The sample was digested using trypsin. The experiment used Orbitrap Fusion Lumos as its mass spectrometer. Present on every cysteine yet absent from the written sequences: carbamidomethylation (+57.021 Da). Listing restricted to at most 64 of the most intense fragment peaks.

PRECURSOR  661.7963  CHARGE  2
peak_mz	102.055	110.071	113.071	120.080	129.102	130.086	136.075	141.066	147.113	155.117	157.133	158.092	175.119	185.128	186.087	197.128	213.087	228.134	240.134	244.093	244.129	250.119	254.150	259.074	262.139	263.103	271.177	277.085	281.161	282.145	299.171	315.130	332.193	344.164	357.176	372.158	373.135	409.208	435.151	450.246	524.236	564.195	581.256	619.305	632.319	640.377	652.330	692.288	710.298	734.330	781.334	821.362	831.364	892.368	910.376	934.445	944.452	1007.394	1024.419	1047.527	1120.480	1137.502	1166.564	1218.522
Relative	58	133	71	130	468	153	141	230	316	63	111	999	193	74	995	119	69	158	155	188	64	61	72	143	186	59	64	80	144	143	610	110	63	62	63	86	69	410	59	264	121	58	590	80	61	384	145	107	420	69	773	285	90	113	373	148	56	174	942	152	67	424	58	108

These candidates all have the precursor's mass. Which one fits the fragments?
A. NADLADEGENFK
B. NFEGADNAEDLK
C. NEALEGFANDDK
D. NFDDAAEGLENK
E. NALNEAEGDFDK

E, peptide NALNEAEGDFDK. Totals of matched b and y ions: 3 for A, 1 for B, 4 for C, 1 for D and 12 for E.

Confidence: near certain
Fragment annotation: y1 = 147.113 | y2 = 262.139 | y3 = 409.208 | y4 = 524.236 | y5 = 581.256 | y6 = 710.298 | y7 = 781.334 | y8 = 910.376 | y9 = 1024.419 | y10 = 1137.502 | b2 = 186.087 | b3 = 299.171 | y1-H2O = 129.102 | y1-NH3 = 130.086 | y2-H2O = 244.129 | y6-H2O = 692.288 | y8-H2O = 892.368 | y9-NH3 = 1007.394 | y10-NH3 = 1120.480 | b3-H2O = 281.161 | b3-NH3 = 282.145 | a2 = 158.092 | a3 = 271.177 | int AL-CO = 157.133 | int AL = 185.128 | int LN = 228.134 | int NE = 244.093 | int DF = 263.103 | int NEA = 315.130 | int LNE = 357.176 | int AEGD = 373.135 | int GDFD = 435.151 | imm. E = 102.055 | imm. F = 120.080
Another precursor seems to contribute: EM[Oxidation]ILSDTVEDR (2+, m/z 662.30): y1 = 175.119 | b2 = 277.085 | y5 = 619.305 | y6 = 734.330 | y7 = 821.362 | y8 = 934.445 | y9 = 1047.527